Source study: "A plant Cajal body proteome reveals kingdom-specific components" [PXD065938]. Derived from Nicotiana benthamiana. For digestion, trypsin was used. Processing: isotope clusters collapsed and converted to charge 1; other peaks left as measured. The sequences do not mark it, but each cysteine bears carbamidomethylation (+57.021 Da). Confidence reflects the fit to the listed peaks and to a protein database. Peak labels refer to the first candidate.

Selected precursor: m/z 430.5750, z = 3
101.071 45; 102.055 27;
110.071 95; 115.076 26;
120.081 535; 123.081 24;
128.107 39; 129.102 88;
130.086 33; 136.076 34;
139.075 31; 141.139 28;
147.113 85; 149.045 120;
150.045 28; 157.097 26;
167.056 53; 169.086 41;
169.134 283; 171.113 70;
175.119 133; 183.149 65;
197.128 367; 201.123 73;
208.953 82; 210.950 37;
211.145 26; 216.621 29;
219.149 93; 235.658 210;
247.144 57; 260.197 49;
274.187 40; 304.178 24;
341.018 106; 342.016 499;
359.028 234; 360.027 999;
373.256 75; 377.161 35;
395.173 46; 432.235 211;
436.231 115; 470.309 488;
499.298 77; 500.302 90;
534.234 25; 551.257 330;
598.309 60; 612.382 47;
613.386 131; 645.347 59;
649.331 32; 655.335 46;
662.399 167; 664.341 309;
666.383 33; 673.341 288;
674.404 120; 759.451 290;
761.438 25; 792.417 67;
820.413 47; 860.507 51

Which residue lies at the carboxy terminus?
R = arginine.

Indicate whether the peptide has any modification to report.
Modifications to report: none.

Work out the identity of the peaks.
175.119 = y1 +R | 274.187 = y2 +V | 373.256 = y3 +V | 470.309 = y4 +P | 235.658 = y4²⁺ | 674.404 = y6 +GF | 304.178 = b2 +RF | 432.235 = b3 +Q | 216.621 = b3²⁺ | 673.341 = b6 +PSG | 820.413 = b7 +F | 598.309 = b5-H2O | 655.335 = b6-H2O | 645.347 = a6 | 792.417 = a7 | 101.071 = immonium Q | 120.081 = immonium F

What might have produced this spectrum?
RFQPSGFPVVR
Assignment confidence: high, 99%

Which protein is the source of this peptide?
Heterogeneous nuclear ribonucleoprotein H2 isoform X1 (LOC104223479, A0A1U7WF09, Nicotiana sylvestris), residues 52 to 62 (not unique: other genes encoding it, 2).

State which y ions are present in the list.
y1, y2, y3, y4 and y6.

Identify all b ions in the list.
b2, b3, b6 and b7.

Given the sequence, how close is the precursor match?
Since the calculated m/z is 430.5753, the error works out to -0.7 ppm.